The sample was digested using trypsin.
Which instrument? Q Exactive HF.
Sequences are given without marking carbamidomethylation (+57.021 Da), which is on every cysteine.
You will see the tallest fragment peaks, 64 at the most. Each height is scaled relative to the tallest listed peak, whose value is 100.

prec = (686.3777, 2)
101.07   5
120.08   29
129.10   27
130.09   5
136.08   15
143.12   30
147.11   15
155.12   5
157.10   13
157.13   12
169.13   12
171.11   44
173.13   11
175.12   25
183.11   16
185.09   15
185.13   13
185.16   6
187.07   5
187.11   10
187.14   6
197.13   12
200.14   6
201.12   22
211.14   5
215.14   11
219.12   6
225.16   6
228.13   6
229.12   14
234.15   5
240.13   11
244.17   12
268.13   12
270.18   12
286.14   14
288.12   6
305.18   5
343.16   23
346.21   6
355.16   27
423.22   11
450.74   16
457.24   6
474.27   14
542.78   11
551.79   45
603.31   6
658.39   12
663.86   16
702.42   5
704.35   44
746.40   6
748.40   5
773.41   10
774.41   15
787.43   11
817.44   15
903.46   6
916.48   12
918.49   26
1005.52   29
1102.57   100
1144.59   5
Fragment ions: 175.12 [y1], 474.27 [y4], 603.31 [y5], 704.35 [y6], 817.44 [y7], 918.49 [y8], 1005.52 [y9], 1102.57 [y10], 551.79 [y10(2+)], 171.11 [b2], 270.18 [b3], 457.24 [y4-NH3], 450.74 [y8-H2O(2+)], 542.78 [y10-H2O(2+)], 143.12 [a2], 157.10 [int. PS-CO], 169.13 [int. VP-CO], 185.09 [int. PS], 187.14 [int. TL-CO], 197.13 [int. VP], 201.12 [int. EV-CO], 215.14 [int. TL], 229.12 [int. EV], 268.13 [int. PST-H2O], 286.14 [int. PST]
Candidates, best first:
* GIVPSTLTEEVAR, probability 0.99
Modified residues: none
Calculated mass: 1370.7405 Da
Precursor mass error: +0.2 ppm
Share of listed intensity explained: 57%
Bond coverage: 9 of 12
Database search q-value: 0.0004
Observed mass: 1370.741 Da